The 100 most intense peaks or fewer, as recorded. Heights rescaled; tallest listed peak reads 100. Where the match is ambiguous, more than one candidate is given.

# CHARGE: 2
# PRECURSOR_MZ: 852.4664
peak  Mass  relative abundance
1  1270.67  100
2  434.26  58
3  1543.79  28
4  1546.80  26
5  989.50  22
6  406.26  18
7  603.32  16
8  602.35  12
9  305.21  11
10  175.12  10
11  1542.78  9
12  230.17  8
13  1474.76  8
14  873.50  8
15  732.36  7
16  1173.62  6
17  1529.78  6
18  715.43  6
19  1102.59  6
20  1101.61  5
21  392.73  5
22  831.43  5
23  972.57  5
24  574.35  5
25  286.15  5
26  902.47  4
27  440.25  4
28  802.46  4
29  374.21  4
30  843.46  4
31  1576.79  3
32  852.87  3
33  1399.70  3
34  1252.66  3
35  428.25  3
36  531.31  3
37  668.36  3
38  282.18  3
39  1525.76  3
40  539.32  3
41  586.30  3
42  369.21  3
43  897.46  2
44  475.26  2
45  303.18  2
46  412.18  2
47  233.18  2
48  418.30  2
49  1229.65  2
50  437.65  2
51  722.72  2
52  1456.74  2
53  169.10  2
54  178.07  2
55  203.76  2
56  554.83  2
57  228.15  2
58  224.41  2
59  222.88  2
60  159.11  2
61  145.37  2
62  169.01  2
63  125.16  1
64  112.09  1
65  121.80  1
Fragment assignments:
112.09 → immonium R-NH3
169.10 → int PA
175.12 → y1
282.18 → int PAI
286.15 → y2-NH3
303.18 → y2
305.21 → cleaved tag
369.21 → int PAIS
374.21 → y3
406.26 → a1
434.26 → b1
440.25 → int PAISA
475.26 → y4
531.31 → b2
539.32 → int PAISAV
574.35 → a3
586.30 → y5-NH3
602.35 → b3
603.32 → y5
715.43 → b4
732.36 → y6
802.46 → b5
831.43 → y7
843.46 → p-H2O^2
873.50 → b6
902.47 → y8
972.57 → b7
989.50 → y9
1101.61 → b8
1102.59 → y10
1173.62 → y11
1252.66 → y12-H2O
1270.67 → y12
Putative peptide: [TMTpro]-EPAISAVEQTAQR
Confidence: very strong
Other contenders: nothing close
Molecular formula: C66[13C]7H123N19[15N]2O25; Monoisotopic mass: 1702.9175 Da; Precursor error: +0.5 ppm; Explained intensity: 71%; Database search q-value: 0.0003; Species: Mus musculus; Order not shown by the fragments: none

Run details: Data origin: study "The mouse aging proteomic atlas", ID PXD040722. Sample organism: Mus musculus. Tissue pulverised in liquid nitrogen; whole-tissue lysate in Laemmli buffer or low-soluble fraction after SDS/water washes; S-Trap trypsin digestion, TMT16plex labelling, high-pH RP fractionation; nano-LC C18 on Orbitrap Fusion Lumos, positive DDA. Sample details: strain: C57BL/6J; genotype: wild type; mixed in run: ages 6, 15, 24 and 30 months. Enzymatic digestion was performed using trypsin. What were the spectra measured on? Orbitrap Fusion Lumos.